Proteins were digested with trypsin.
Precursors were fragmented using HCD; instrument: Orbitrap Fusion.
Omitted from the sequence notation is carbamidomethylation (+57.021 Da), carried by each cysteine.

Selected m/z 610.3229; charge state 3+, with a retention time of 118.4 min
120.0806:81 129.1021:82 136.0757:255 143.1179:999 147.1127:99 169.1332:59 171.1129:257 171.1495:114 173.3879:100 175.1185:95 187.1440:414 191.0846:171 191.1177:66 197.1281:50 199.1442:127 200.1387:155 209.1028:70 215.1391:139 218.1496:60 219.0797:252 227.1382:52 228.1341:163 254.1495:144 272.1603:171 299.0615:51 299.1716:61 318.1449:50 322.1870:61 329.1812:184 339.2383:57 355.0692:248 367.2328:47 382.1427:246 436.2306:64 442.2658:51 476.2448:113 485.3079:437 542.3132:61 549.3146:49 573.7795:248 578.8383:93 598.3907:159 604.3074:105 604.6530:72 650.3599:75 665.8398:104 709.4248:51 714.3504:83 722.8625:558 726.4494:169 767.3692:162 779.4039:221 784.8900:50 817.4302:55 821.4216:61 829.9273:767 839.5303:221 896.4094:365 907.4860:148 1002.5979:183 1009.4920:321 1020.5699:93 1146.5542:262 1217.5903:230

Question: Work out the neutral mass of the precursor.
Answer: That works out to 1827.947 Da: (m/z − 1.00728) × 3.

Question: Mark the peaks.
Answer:
ion	m/z
y1 +R	175.12
y4 +TAE	476.24
y5 +Q	604.31
y6 +Y	767.37
y7 +E	896.41
y8 +I	1009.49
y9 +H	1146.55
y9²⁺	573.78
y10 +A	1217.59
y11²⁺ +I	665.84
y12²⁺ +N	722.86
y13²⁺ +I	779.40
y14²⁺ +T	829.93
b2 +GI	171.11
b3 +T	272.16
y12-NH3²⁺	714.35
y14-NH3²⁺	821.42
b3-H2O	254.15
b4-H2O	367.23
a2	143.12
parent-NH3³⁺	604.65
int. IT-CO	187.14
int. IT-H2O	197.13
int. IN-CO	200.14
int. AH	209.10
int. IT	215.14
int. IN	228.13
int. NIA	299.17
int. IAH	322.19
int. TIN	329.18
int. NIAH	436.23
int. ITIN	442.27
Y immonium	136.08

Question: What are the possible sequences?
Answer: {"GITINIAHIEYQTAER": "near certain"}
Likely interfering peptide: M(ox)AYLQIPGIAK, charge 2, m/z 610.84; its peaks: y1 147.11, y2 218.15, b2 219.08, b3 382.14, y5 485.31, y6 598.39, y7 726.45, y8 839.53, y9 1002.60